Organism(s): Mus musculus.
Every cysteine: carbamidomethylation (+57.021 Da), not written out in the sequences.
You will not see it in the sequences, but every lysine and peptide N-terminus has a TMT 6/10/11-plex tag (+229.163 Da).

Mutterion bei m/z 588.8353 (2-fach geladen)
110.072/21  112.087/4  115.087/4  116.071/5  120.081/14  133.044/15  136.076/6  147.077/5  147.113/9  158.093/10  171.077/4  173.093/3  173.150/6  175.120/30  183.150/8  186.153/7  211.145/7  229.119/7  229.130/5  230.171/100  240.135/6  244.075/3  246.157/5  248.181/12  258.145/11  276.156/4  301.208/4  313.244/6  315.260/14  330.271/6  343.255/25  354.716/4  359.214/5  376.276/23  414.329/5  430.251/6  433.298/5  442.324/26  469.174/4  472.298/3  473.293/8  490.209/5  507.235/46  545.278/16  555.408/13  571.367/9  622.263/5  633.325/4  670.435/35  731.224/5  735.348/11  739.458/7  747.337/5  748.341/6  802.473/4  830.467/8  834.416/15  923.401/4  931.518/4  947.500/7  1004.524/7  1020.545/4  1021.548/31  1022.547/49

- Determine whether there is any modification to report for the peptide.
  Yes, it carries deamidation on N4.

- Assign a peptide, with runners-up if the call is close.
  LVLN[+0.9840]CTAR (prob. 0.99)

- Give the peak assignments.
  230.171 intact tag, 507.235 y4, 670.435 b4, 175.120 y1, 442.324 b2, 343.255 b1, 133.044 C(cam) immonium, 834.416 y7, 315.260 a1, 555.408 b3, 735.348 y6, 158.093 y1-NH3, 830.467 b5, 490.209 y4-NH3, 246.157 y2, 622.263 y5, 414.329 a2, 229.130 y2-NH3, 931.518 b6, 112.087 R-NH3 immonium, 802.473 a5